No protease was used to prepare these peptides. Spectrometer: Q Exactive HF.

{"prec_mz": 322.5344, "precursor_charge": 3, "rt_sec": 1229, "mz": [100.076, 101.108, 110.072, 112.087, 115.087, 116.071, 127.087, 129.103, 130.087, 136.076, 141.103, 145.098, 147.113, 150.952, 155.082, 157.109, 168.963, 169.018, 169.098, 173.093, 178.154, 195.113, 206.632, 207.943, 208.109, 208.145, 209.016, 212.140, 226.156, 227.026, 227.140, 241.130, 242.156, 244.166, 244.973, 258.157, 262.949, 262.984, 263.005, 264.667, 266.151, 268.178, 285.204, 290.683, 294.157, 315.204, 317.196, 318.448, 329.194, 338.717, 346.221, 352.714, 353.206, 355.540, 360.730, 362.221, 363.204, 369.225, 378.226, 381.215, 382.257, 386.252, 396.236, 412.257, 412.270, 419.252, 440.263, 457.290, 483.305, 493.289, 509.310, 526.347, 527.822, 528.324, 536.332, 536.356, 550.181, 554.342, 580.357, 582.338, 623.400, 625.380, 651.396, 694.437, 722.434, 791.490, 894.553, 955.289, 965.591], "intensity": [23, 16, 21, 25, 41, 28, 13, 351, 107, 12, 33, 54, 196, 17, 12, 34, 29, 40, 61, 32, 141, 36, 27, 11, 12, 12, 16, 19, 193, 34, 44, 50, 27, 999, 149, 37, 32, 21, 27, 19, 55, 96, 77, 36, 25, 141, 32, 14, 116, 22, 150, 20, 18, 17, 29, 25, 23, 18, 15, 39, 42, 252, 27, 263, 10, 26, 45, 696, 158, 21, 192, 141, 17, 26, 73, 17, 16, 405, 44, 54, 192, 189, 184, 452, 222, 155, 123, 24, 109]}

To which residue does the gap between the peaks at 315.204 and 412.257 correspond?
The residue mass of proline (P) is 97.053, which matches the gap of 97.053.

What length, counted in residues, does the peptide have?
Residues: 9.

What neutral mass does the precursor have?
Take the m/z, subtract 1.00728, multiply what remains by 3, and you get 964.581 Da.

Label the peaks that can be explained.
147.113: y1
244.166: y2
315.204: y3
412.257: y4
206.632: y4++
509.310: y5
894.553: y8
173.093: b2
329.194: b3
457.290: b4
554.342: b5
651.396: b6
722.434: b7
129.103: y1-H2O
130.087: y1-NH3
226.156: y2-H2O
227.140: y2-NH3
155.082: b2-H2O
440.263: b4-NH3
536.332: b5-H2O
317.196: b6-H2O++
352.714: b7-H2O++
353.206: b7-NH3++
145.098: a2
526.347: a5
623.400: a6
694.437: a7
965.591: precursor
141.103: int(PA-CO)
169.098: int(PA)
195.113: int(PP)
258.157: int(TR)
266.151: int(PPA)
285.204: int(RK)
363.204: int(PPAP)
382.257: int(RKP)
386.252: int(TRK)
483.305: int(TRKP)
101.108: imm K
112.087: imm R-NH3

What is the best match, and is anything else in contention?
ATRKPPAPK
Confidence: 99%
Alternatives: nothing close

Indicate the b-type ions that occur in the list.
b2, b3, b4, b5, b6 and b7.

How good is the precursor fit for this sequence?
The mass error is -0.4 ppm, as the calculated m/z is 322.5345.